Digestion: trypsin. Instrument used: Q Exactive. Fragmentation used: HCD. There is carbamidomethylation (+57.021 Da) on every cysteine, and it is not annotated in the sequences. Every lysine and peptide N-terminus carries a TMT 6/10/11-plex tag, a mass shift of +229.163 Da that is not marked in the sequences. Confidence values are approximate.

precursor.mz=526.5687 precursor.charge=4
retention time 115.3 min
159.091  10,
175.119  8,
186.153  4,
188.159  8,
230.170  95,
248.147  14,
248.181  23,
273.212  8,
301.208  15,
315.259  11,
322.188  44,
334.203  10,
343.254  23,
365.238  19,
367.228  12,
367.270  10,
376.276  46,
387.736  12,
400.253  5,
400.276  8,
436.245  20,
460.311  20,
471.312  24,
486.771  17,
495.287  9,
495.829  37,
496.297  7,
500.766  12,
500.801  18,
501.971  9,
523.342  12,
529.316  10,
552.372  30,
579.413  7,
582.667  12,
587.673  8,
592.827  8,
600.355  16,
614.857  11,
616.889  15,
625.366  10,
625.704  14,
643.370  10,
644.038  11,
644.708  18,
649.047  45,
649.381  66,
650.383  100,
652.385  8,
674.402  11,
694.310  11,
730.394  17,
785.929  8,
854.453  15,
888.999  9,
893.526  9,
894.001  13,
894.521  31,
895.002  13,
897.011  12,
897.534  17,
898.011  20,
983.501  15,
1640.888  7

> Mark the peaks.
y(1) +K = 376.276, y(2)^2 +K = 367.270, y(3)^2 +W = 460.311, y(4)^2 +A = 495.829, y(5)^2 +L = 552.372, y(6)^2 +E = 616.889, y(7)^2 +D = 674.402, y(8)^3 +R = 501.971, y(10)^3 +QE = 587.673, b(1) +I = 343.254, b(2) +Q = 471.312, b(3) +E = 600.355, b(5)^2 +RD = 436.245, b(6)^2 +E = 500.766, b(8)^2 +LA = 592.827, b(5)-NH3 = 854.453, b(6)-NH3 = 983.501, a(1) = 315.259, Imm-W = 159.091, tag ion = 230.170

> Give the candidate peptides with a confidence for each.
IQERDELAWKK (confidence 0.99)

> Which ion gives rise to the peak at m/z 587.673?
m/z 587.673 is identified as y(10)^3, representing the last 10 residues (QERDELAWKK), charge 3+.

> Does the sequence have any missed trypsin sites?
The count is 2, after R4 and K10.

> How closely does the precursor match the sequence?
0.0 ppm, based on a calculated m/z of 526.5687.